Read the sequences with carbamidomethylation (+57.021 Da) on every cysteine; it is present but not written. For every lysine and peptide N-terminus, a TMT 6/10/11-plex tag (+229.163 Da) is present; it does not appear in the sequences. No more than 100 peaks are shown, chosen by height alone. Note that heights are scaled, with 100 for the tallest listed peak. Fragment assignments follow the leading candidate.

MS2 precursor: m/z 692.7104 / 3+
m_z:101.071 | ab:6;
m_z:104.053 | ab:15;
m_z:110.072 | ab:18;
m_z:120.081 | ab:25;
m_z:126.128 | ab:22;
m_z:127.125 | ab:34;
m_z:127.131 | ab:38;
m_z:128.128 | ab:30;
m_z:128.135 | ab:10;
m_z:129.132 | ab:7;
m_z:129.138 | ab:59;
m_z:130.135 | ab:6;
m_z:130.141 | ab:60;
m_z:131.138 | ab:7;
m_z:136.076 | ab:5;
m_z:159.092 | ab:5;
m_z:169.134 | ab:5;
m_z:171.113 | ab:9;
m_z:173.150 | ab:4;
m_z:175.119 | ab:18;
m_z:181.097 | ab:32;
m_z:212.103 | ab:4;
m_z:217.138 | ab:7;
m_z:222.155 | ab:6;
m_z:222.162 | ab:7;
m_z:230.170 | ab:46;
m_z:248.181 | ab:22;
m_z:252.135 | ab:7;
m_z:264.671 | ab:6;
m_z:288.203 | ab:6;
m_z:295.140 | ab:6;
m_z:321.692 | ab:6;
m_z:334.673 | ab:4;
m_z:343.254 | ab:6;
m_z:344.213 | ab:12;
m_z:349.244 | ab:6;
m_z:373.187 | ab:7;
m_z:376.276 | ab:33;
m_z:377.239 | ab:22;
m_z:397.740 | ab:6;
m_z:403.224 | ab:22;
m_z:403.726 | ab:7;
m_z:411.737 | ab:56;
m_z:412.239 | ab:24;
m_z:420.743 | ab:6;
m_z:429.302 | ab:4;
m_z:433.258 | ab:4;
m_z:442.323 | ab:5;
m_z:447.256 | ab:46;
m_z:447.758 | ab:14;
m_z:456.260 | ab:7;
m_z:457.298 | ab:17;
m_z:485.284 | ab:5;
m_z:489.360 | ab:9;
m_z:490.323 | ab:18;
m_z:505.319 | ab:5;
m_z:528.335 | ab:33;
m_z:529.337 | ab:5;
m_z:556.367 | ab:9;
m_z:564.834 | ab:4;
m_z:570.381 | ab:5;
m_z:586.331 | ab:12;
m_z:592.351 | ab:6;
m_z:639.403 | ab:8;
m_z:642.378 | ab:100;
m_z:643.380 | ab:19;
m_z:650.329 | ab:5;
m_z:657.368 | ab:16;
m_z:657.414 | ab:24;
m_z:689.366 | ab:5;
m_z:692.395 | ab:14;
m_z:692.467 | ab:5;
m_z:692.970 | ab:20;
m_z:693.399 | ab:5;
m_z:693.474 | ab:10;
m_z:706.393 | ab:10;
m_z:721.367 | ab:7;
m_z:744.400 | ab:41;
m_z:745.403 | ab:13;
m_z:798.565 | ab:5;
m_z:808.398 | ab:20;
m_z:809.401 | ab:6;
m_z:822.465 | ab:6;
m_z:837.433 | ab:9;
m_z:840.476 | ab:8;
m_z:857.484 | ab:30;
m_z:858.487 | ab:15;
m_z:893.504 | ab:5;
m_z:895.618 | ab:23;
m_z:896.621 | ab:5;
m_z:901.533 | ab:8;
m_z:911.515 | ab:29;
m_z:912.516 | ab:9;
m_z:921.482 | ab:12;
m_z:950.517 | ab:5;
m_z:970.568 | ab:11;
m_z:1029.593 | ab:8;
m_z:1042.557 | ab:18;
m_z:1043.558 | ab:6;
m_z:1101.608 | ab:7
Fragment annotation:
175.119 → y1+
288.203 → y2+
650.329 → y5+
721.367 → y6+
808.398 → y7+
921.482 → y8+
344.213 → b1+
457.298 → b2+
528.335 → b3+
642.378 → b4+
840.476 → b6+
911.515 → b7+
1042.557 → b8+
485.284 → y4-CH4SO+
586.331 → y5-CH4SO+
657.368 → y6-CH4SO+
744.400 → y7-CH4SO+
857.484 → y8-CH4SO+
970.568 → y9-CH4SO+
1101.608 → y10-CH4SO+
822.465 → b6-H2O+
893.504 → b7-H2O+
429.302 → a2+
104.053 → immonium M
230.170 → intact tag
126.128 → reporter ion
127.125 → reporter ion
127.131 → reporter ion
128.128 → reporter ion
128.135 → reporter ion
129.132 → reporter ion
129.138 → reporter ion
130.135 → reporter ion
130.141 → reporter ion
131.138 → reporter ion
529.337 → b3+ 13C
643.380 → b4+ 13C
745.403 → y7-CH4SO+ 13C
809.401 → y7+ 13C
858.487 → y8-CH4SO+ 13C
912.516 → b7+ 13C
1043.558 → b8+ 13C
Candidates, best first:
1. NIANPTAMLLSATNM(+15.99)LR | 99%
Mods: oxidation on M15; Formula: C85[13C]4H155N24[15N]O27S2; Theoretical neutral mass: 2075.1070 Da; Backbone bonds with an ion: 13 of 16; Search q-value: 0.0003; Taxon: Mus musculus

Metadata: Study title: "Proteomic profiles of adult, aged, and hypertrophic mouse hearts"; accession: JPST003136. Sample organism: Mus musculus. Experimental condition: strain: C57BL/6J; material: heart left ventricle. The sample was digested using trypsin. MS2 spectra: HCD, acquired on Q Exactive.